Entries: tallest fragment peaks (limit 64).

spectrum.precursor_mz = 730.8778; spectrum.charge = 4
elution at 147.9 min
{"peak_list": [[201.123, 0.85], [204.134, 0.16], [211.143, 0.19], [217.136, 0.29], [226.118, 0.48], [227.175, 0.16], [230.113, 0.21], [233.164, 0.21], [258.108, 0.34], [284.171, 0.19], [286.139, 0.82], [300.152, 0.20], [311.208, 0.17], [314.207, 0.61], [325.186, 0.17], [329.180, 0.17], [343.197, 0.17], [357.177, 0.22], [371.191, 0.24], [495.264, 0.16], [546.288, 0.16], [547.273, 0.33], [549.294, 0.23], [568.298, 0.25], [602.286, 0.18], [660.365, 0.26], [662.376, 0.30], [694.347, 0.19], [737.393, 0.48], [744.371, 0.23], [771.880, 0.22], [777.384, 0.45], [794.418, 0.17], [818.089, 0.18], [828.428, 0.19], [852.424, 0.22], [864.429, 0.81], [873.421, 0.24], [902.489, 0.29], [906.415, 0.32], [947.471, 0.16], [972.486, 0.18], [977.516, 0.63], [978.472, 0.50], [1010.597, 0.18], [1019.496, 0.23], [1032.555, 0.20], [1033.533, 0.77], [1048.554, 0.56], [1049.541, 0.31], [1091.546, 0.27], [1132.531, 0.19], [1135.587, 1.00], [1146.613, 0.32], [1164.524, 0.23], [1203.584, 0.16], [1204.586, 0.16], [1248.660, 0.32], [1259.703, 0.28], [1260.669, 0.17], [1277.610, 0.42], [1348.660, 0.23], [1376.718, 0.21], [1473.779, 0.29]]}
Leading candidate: VADALANAAGHLDDLPGALSALSDLH(cam)AHK, 0.35 or VADALANAAGHLDDLPGALSALSDLHAH(cam)K, 0.05
Observed mass: 2919.482 Da
Assigned peaks (first sequence): 226.118 internal PGA, 258.108 internal ADA, 284.171 y2, 286.139 b3, 300.152 internal DAL, 329.180 a4, 343.197 internal ALSA, 357.177 b4, 371.191 internal ADAL, 549.294 y4, 568.298 y10++, 660.365 y12++, 662.376 y5, 737.393 y14++, 864.429 y7, 972.486 b21++, 977.516 y8, 1048.554 y9, 1135.587 y10, 1248.660 y11, 1376.718 y13, 1473.779 y14

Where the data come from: The sample analysed here came from Mus musculus. Experimental condition: genotype: wild type. The peptides result from digestion with trypsin. Instrument: Q Exactive Plus; fragmentation: HCD.